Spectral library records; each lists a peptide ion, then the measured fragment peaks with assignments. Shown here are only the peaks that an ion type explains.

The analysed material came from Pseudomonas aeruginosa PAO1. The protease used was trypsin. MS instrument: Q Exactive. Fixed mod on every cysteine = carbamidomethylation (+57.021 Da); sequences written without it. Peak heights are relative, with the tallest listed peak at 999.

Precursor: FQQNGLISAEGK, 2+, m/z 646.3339
186.123; 106 (y2-H2O),
201.123; 169 (internal IS),
204.134; 601 (y2),
259.107; 332 (b2-NH3),
276.134; 868 (b2),
285.155; 127 (internal NGL),
315.166; 184 (y3-H2O),
333.176; 250 (y3),
404.213; 328 (y4),
491.245; 999 (y5),
499.770; 164 (y10-H2O++),
563.799; 124 (y11-H2O++),
604.326; 526 (y6),
717.419; 155 (y7),
774.431; 291 (y8),
888.476; 422 (y9),
998.531; 151 (y10-H2O),
999.510; 563 (y10-NH3),
1016.540; 355 (y10)
Confidence: secure, 99%

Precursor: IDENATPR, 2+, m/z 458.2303
175.119; 414 (y1),
201.124; 283 (a2),
229.118; 277 (b2),
558.301; 476 (y5),
687.343; 999 (y6),
802.373; 608 (y7)
Confidence: secure, 99%